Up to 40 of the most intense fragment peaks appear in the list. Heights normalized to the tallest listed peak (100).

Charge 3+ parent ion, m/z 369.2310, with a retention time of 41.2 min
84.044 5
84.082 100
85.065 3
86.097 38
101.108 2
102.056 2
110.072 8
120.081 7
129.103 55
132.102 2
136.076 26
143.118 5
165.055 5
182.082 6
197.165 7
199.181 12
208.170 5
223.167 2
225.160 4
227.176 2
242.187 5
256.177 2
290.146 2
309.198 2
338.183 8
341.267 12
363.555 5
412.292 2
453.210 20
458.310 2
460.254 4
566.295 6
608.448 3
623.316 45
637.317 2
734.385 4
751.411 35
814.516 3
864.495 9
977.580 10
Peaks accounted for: y(1) +Y = 182.082; y(2) +R = 338.183; y(3) +D = 453.210; y(4) +I = 566.295; y(5) +G = 623.316; y(6) +K = 751.411; y(7) +L = 864.495; y(8) +L = 977.580; b(2) +KL = 242.187; y(6)-NH3 = 734.385; b(2)-NH3 = 225.160; a(1) = 101.108; p-NH3^3 = 363.555; int LL-CO = 199.181; int LL = 227.176; int LLKG = 412.292; immonium K-NH3 = 84.082; immonium L/I = 86.097; immonium Y = 136.076
Plausible peptides:
- KLLKGIDRY: 99%
Chemical formula: C51H88N14O13; Calculated mass: 1104.6655 Da; Precursor mass error: +5.1 ppm; Precursor neutral mass: 1104.671 Da

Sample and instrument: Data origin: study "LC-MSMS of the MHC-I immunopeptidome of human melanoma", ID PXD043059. Species: Homo sapiens. The sample: extract: MHC class I immunoprecipitated peptides. Measurement was carried out with no protease digestion. The mass spectrometer used for acquisition was orbitrap.